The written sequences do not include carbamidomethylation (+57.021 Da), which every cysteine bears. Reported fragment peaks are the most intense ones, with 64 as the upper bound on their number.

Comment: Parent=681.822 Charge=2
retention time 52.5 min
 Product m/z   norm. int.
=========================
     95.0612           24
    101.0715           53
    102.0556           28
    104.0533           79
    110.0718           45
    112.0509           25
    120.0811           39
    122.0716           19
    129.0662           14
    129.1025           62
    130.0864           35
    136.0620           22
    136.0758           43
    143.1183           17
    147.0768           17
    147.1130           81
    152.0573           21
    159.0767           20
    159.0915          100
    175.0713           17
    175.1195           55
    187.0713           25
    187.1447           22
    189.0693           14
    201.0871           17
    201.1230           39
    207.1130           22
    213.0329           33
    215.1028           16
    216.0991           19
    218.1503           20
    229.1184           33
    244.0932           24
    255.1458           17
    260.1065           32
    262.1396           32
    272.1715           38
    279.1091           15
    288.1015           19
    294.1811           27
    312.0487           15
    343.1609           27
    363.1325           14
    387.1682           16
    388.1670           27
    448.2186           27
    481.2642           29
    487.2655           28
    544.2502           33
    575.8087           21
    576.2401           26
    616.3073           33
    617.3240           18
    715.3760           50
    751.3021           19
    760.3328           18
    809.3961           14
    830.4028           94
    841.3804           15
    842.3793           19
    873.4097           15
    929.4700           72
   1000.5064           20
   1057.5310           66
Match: SSMGAVDVESQPR
Confidence: 99%
PTMs: none
Elemental formula: C54H91N17O22S
Matched intensity: 38%
Cleavages seen: 10 of 12
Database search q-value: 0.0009
Protein: Major facilitator superfamily (MFS) profile domain-containing protein (mct-6, O17328)
Protein positions: 266-278
Precursor neutral mass: 1361.629 Da
Peak identities:
- immonium Q, 101.0715
- immonium E, 102.0556
- immonium M, 104.0533
- a2, 147.0768
- b2, 175.0713
- y1, 175.1195
- y2-NH3, 255.1458
- int. MGA, 260.1065
- y2, 272.1715
- b3-H2O, 288.1015
- int. GAVD, 343.1609
- b4, 363.1325
- y4, 487.2655
- y5, 616.3073
- y6, 715.3760
- y7, 830.4028
- y8, 929.4700
- y9, 1000.5064
- y10, 1057.5310

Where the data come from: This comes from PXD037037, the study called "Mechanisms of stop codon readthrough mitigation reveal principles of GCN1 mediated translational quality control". The study's record names Caenorhabditis elegans and Homo sapiens. Proteins were subjected to digestion with trypsin. Instrument and fragmentation method: Q Exactive HF, HCD.